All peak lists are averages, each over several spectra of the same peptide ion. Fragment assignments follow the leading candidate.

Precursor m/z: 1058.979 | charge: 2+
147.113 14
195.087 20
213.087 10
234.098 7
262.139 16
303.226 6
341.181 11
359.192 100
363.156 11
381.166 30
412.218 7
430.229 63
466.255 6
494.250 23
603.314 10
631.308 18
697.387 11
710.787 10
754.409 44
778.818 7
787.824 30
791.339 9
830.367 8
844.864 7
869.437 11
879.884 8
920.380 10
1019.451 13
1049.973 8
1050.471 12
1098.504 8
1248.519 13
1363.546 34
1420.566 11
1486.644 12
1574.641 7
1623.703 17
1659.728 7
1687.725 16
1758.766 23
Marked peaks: 147.11: y1; 195.09: b2; 213.09: internal PD; 262.14: y2; 341.18: y3-H2O; 359.19: y3; 363.16: b3-H2O; 381.17: b3; 412.22: y4-H2O; 430.23: y4; 466.26: a4; 494.25: b4; 603.31: a5; 631.31: b5; 697.39: y7; 710.79: b12++; 754.41: y8; 778.82: b14-H2O++; 787.82: b14++; 791.34: b6; 869.44: y9; 879.88: b16++; 920.38: b7; 1019.45: b8; 1049.97: parent-H2O++; 1050.47: parent-NH3++; 1098.50: y11; 1248.52: b10; 1363.55: b11; 1420.57: b12; 1486.64: y14; 1574.64: b14; 1623.70: y15; 1659.73: a15; 1687.73: b15; 1758.77: b16
Proposed peptides:
* HGWLHC(+57.02)EVNDDGPGIAPDK (confidence 99%)
Formula: C91H133N27O30S; From protein: Sensor histidine kinase DcuS (dcuS, P0AEC8); Protein positions: 466-484; Taxon: Escherichia coli; Order taken from the database: H1-G2, N9-D10, P13-G14

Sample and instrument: Source species: Escherichia coli. Fragmented by HCD.